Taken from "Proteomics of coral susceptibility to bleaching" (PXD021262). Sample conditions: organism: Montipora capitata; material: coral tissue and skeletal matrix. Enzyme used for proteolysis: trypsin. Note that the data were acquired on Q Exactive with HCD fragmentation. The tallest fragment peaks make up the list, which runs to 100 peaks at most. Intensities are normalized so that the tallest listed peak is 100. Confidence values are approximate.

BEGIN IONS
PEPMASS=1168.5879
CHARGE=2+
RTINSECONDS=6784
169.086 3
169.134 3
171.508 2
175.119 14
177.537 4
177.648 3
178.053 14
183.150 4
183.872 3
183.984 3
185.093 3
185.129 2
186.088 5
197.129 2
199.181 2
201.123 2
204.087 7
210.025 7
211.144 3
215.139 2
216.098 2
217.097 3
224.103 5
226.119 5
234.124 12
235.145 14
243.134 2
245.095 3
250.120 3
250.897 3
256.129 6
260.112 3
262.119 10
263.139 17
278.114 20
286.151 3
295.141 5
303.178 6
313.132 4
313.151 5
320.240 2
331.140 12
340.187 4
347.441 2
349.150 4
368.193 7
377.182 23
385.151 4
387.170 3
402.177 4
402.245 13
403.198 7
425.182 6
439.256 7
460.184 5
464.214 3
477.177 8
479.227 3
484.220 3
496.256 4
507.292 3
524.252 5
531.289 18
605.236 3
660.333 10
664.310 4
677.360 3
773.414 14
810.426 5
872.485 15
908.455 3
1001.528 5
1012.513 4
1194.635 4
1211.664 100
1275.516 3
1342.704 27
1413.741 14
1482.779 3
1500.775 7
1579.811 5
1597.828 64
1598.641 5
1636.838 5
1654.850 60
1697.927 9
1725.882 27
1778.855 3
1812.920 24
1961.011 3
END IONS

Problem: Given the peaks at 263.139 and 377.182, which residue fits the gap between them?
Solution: The distance between the peaks is 114.043, which fits the residue mass of asparagine (N), 114.043.

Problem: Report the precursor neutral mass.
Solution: The neutral mass is 2335.161 Da, from (m/z − 1.00728) × 2.

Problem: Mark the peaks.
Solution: y1 at 175.119, PL-CO internal at 183.150, PS internal at 185.093, PL internal at 211.144, LE-CO internal at 215.139, SAG internal at 216.098, AGP internal at 226.119, NF-CO internal at 234.124, a2 at 235.145, LE internal at 243.134, YN-CO internal at 250.120, PSA internal at 256.129, NF internal at 262.119, b2 at 263.139, YN internal at 278.114, y2-NH3 at 286.151, y2 at 303.178, SAGP internal at 313.151, NFS-H2O internal at 331.140, PLE internal at 340.187, NFS internal at 349.150, b3 at 377.182, PSAM internal at 387.170, y3 at 402.245, YNF internal at 425.182, PLEV internal at 439.256, PSAMP internal at 484.220, a4 at 496.256, b4 at 524.252, y4 at 531.289, y5 at 660.333, b6-H2O at 664.310, y6 at 773.414, y7 at 872.485, y8 at 1001.528, y10-NH3 at 1194.635, y10 at 1211.664, y11 at 1342.704, y12 at 1413.741, y13 at 1500.775, y14-H2O at 1579.811, y14 at 1597.828, y15-H2O at 1636.838, y15 at 1654.850, y16 at 1725.882, y17 at 1812.920

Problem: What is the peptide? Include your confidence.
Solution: VYNFSAGPSAMPLEVLEEVQR
Certainty: high, 99%

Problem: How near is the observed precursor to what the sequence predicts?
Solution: The calculated m/z is 1168.5832, so the error is +4.0 ppm.

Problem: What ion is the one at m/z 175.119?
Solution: That peak, m/z 175.119, is y1: the last residue (R), charge 1+.

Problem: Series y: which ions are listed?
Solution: y1, y2, y3, y4, y5, y6, y7, y8, y10, y11, y12, y13, y14, y15, y16 and y17.